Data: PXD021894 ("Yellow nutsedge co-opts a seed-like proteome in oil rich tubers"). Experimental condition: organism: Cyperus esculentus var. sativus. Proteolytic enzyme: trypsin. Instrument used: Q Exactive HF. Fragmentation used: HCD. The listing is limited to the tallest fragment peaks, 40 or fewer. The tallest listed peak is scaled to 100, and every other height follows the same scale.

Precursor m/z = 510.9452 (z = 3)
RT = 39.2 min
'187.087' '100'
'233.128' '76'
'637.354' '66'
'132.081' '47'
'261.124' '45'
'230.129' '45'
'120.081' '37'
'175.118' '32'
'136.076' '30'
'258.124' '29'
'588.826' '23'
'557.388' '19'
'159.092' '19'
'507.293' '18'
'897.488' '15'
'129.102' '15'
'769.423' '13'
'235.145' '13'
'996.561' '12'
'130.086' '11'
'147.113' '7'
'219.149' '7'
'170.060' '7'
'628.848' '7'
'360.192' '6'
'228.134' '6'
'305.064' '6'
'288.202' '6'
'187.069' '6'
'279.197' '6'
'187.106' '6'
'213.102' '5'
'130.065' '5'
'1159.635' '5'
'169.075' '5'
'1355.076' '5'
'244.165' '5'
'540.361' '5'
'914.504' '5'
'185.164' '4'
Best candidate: AWPYVQNDLRLR [99%]
PTMs: none; Formula: C70H107N21O18; Theoretical neutral mass: 1529.8103 Da; Error: +2.3 ppm
Fragment annotation: imm Y at 136.076, imm W at 159.092, y1 at 175.118, int. VQ at 228.134, a2 at 230.129, int. PY-CO at 233.128, b2 at 258.124, int. PY at 261.124, y4^2+ at 279.197, y2 at 288.202, int. PYV at 360.192, y8^2+ at 507.293, y4-NH3 at 540.361, y4 at 557.388, y9^2+ at 588.826, y10^2+ at 637.354, y6-NH3 at 769.423, y7-NH3 at 897.488, y8-NH3 at 996.561